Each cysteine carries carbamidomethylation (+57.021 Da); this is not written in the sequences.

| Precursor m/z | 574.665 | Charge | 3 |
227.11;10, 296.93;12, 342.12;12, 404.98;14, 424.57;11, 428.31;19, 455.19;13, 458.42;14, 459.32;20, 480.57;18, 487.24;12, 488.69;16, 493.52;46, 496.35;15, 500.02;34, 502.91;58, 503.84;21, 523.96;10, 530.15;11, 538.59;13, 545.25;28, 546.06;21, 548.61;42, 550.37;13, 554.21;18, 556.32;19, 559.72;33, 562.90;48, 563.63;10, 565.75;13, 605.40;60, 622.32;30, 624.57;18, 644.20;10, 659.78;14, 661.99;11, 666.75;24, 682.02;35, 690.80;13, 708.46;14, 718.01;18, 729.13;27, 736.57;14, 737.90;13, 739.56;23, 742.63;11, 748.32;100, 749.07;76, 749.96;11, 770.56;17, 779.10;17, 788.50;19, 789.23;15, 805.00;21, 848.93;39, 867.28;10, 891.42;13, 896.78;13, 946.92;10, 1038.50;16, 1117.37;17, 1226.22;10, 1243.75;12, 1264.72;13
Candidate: LLDHTSVTHLFPITK
Confidence in the match: near certain, 99%
Mods: none
Chemical formula: C80H128N20O22
Matched intensity: 35%
Order not fixed by the main ion series: T5-T8, P12-I13
Matched peaks: 227.11 -> b2 | 342.12 -> b3 | 428.31 -> y7(2+) | 458.42 -> y4 | 502.91 -> b9(2+) | 550.37 -> b10-H2O(2+) | 559.72 -> b10(2+) | 605.40 -> y5 | 622.32 -> y11(2+) | 690.80 -> y12(2+) | 729.13 -> b13-H2O(2+) | 737.90 -> b13(2+) | 748.32 -> y13(2+) | 788.50 -> b14(2+) | 805.00 -> y14(2+) | 867.28 -> b8 | 1243.75 -> y11 | 1264.72 -> b11

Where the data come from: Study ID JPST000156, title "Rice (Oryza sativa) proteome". Sample from Oryza sativa. The sample: material: undifferentiated cultured cells; extract: tryptic digest; fraction: IEF fraction 5. Enzyme: trypsin. Data acquired on LTQ Orbitrap. The fragment scans are low resolution (about ±0.5 m/z).